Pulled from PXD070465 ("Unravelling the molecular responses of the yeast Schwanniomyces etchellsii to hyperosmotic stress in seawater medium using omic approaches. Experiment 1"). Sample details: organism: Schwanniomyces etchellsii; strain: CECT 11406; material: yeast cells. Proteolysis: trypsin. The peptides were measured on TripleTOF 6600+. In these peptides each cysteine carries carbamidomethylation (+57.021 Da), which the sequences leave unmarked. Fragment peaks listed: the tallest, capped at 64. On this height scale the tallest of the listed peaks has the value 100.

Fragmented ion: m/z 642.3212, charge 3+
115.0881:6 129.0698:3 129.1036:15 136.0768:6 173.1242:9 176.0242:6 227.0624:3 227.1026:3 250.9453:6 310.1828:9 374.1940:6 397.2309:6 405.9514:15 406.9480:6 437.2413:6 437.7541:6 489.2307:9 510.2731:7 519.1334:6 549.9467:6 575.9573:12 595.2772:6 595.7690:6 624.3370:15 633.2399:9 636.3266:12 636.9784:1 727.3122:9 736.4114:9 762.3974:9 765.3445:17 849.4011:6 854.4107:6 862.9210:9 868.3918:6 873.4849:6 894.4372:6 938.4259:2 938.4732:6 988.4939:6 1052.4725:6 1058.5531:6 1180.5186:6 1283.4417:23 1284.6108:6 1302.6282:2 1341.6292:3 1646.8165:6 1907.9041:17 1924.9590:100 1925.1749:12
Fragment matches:
ion	m/z
y6	736.4114
y7	873.4849
y7++	437.2413
y9	1058.5531
y13++	762.3974
y15++	862.9210
b9	938.4259
b10	1052.4725
b11++	595.2772
b12	1302.6282
y1-H2O	129.1036
y15-NH3++	854.4107
b8-H2O	849.4011
b12-H2O	1284.6108
precursor-H2O+++	636.3266
precursor	1924.9590
Imm-Y	136.0768
Putative peptide: SLSNHNDVANHLIEAYK
Assignment confidence: 90%
Other candidates: -
Modifications: none
Elemental formula: C83H129N25O28
Precursor mass error: -1.1 ppm
Explained intensity: 44%
Bond coverage: 7 of 16
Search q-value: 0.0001
Order not shown by the fragments: S1-L2, S3-N4, H5-V8, I13-K17